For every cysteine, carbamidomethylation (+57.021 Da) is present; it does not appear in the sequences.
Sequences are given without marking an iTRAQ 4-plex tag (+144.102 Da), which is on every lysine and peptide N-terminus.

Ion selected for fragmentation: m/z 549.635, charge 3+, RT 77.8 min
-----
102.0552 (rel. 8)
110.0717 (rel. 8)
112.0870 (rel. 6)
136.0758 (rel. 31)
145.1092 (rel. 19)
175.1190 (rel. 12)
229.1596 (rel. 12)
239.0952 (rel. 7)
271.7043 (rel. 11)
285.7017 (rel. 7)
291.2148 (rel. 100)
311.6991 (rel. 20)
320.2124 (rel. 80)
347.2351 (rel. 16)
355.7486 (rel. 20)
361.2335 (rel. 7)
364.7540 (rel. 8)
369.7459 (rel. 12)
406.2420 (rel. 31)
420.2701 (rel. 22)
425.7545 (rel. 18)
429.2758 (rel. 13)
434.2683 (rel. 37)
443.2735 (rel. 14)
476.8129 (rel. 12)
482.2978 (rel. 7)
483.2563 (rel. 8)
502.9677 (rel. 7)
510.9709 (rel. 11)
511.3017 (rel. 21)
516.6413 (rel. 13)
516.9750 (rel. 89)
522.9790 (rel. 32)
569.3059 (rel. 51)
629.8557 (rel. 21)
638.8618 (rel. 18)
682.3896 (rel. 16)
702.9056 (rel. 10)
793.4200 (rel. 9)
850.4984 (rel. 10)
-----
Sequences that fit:
1. RRLS[+79.9663]VEIYDK (confidence 0.99)
PTMs: phosphorylation on S4; Calculated monoisotopic mass: 1645.8796 Da; Matched intensity: 63%; Bond coverage: 6 of 9; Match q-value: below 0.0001; Organism: Mus musculus; Neutral mass: 1645.883 Da
Peaks accounted for: 102.06 (Imm-E), 112.09 (Imm-R-NH3), 136.08 (Imm-Y), 145.11 (tag ion), 229.16 (b2^2), 285.70 (b3^2), 291.21 (y1), 320.21 (b4-H3PO4^2), 369.75 (b5-H3PO4^2), 406.24 (y2), 434.27 (b6-H3PO4^2), 483.26 (b6^2), 516.98 (parent-H3PO4^3), 569.31 (y3), 629.86 (b9-H3PO4^2), 682.39 (y4), 793.42 (y5-H2O)

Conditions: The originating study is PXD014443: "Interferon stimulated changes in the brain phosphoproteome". The sample is from Mus musculus. The digest was prepared with trypsin. Source instrument: Q Exactive.